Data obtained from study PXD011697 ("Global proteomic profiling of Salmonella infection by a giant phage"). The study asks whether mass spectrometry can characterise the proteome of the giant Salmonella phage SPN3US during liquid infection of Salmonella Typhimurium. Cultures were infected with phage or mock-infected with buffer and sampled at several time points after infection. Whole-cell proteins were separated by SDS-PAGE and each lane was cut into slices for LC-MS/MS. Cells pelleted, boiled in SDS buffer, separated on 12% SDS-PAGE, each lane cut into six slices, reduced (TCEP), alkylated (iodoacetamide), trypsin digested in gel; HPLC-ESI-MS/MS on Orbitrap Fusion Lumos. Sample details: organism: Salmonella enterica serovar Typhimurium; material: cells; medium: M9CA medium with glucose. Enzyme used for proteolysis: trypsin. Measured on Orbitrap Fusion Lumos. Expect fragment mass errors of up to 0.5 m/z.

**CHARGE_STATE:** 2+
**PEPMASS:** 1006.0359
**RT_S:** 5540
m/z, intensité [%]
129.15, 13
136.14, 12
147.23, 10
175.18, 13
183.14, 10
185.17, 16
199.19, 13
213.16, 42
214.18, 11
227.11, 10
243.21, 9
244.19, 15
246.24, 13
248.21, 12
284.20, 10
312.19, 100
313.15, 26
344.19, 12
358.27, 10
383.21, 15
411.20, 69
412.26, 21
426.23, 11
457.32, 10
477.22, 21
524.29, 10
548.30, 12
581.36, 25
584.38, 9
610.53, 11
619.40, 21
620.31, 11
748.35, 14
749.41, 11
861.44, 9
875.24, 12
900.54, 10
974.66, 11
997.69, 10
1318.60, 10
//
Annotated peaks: y1-H2O at 129.15 | y1 at 147.23 | a2 at 185.17 | b2 at 213.16 | y2 at 248.21 | a3 at 284.20 | b3 at 312.19 | y3-H2O at 358.27 | a4 at 383.21 | b4 at 411.20 | b4 isotope at 412.26 | y4 at 477.22 | b5 at 524.29 | y5 at 548.30 | b6 at 581.36 | y6 at 619.40 | y6 isotope at 620.31 | y7 at 748.35 | y8 at 861.44 | y9 at 974.66
Best candidate: (+26.02)-ADVVLGLDNNLLEAATQTK
Estimated confidence: 90%
Modifications: an acetaldehyde adduct on the N-terminus; Calculated monoisotopic mass: 2010.0633 Da; Cleavages seen: 13 of 18; Observed mass: 2010.057 Da; Order taken from the database: A1-D2, L7-N10, T16-Q17